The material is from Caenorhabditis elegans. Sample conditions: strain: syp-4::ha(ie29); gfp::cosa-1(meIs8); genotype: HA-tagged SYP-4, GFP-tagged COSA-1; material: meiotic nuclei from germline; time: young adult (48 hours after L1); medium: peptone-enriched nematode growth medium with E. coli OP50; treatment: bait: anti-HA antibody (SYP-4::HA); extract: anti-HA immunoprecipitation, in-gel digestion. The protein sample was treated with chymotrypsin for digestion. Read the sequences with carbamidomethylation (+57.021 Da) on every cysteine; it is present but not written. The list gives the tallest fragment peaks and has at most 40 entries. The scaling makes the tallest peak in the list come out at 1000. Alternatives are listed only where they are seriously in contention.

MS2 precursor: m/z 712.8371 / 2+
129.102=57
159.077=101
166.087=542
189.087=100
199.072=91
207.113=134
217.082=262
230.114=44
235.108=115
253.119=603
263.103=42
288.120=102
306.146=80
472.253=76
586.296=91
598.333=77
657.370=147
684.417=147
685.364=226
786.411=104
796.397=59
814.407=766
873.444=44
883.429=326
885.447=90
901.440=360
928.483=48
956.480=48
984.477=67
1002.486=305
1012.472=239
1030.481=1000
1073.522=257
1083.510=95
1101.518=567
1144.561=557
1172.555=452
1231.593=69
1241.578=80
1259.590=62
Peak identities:
m/z 166.09: y(1)
m/z 253.12: y(2)
m/z 217.08: b(2)
m/z 472.25: b(4)
m/z 586.30: b(5)
m/z 685.36: b(6)
m/z 814.41: b(7)
m/z 901.44: b(8)
m/z 1030.48: b(9)
m/z 1101.52: b(10)
m/z 1172.56: b(11)
m/z 1259.59: b(12)
m/z 235.11: y(2)-H2O
m/z 306.15: y(3)-H2O
m/z 199.07: b(2)-H2O
m/z 796.40: b(7)-H2O
m/z 883.43: b(8)-H2O
m/z 1012.47: b(9)-H2O
m/z 1083.51: b(10)-H2O
m/z 1241.58: b(12)-H2O
m/z 189.09: a(2)
m/z 657.37: a(6)
m/z 786.41: a(7)
m/z 873.44: a(8)
m/z 1002.49: a(9)
m/z 1073.52: a(10)
m/z 1144.56: a(11)
m/z 1231.59: a(12)
m/z 159.08: int. AS
m/z 230.11: int. AAS
m/z 288.12: int. SEA
What it could be:
- SEVRNVESEAASF (99%)
Mods: none; Formula: C59H93N17O24; Calculated mass: 1423.6579 Da; Matched intensity: 92%; From protein: Proteasome activator complex subunit 3 (psme-3, Q95PZ7); Position in protein: 157-169; Order taken from the database: S1-E2, V3-R4